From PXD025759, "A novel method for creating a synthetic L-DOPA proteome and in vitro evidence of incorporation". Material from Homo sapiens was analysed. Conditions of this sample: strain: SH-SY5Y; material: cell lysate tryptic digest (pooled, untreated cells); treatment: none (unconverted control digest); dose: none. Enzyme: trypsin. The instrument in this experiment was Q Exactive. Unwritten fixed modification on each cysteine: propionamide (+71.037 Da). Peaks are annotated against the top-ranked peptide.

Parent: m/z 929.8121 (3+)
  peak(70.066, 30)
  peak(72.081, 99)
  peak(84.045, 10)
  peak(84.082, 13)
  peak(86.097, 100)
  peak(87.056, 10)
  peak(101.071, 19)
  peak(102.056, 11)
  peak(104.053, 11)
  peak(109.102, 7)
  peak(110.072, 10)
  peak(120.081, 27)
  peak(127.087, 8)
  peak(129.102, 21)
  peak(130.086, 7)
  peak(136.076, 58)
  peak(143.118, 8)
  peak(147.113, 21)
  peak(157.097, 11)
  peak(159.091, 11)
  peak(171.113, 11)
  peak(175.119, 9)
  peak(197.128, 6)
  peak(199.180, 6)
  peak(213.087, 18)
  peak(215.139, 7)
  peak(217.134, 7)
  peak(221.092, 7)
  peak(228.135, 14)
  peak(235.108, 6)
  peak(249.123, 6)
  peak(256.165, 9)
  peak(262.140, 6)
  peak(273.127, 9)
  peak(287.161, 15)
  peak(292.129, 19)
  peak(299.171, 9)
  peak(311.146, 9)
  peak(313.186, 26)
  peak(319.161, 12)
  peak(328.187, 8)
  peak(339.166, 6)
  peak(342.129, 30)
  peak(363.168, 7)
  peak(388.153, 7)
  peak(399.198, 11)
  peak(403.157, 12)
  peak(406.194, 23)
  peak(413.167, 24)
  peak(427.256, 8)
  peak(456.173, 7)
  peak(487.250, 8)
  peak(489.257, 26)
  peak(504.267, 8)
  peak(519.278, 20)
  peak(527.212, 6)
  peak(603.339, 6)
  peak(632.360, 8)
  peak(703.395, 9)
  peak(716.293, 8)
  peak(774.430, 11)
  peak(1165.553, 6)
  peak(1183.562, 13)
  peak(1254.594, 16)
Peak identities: 147.113 y1 | 262.140 y2 | 319.161 y3 | 406.194 y4 | 519.278 y5 | 632.360 y6 | 703.395 y7 | 774.430 y8 | 1183.562 b10 | 1254.594 b11 | 129.102 y1-H2O | 130.086 y1-NH3 | 1165.553 b10-H2O | 143.118 AV-CO internal | 171.113 AV internal | 213.087 PD internal | 221.092 YG internal | 228.135 LN internal | 235.108 AY internal | 256.165 AAI internal | 292.129 AYG internal | 299.171 AVQ internal | 342.129 PDE internal | 363.168 AYGA internal | 413.167 PDEA internal | 456.173 NPDE internal | 70.066 imm(P) | 72.081 imm(V) | 84.045 imm(E-H2O) | 84.082 imm(K-NH3) | 86.097 imm(L/I) | 87.056 imm(N) | 101.071 imm(Q) | 102.056 imm(E) | 136.076 imm(Y)
Ranked matches:
#1 [Carbamyl]-ELNKSINPDEAVAYGAAVQAAILSGDK [25%]
#2 ELNK[Carbamyl]SINPDEAVAYGAAVQAAILSGDK [15%]
Positional isomers that this scan does not fully resolve.
Precursor neutral mass: 2786.414 Da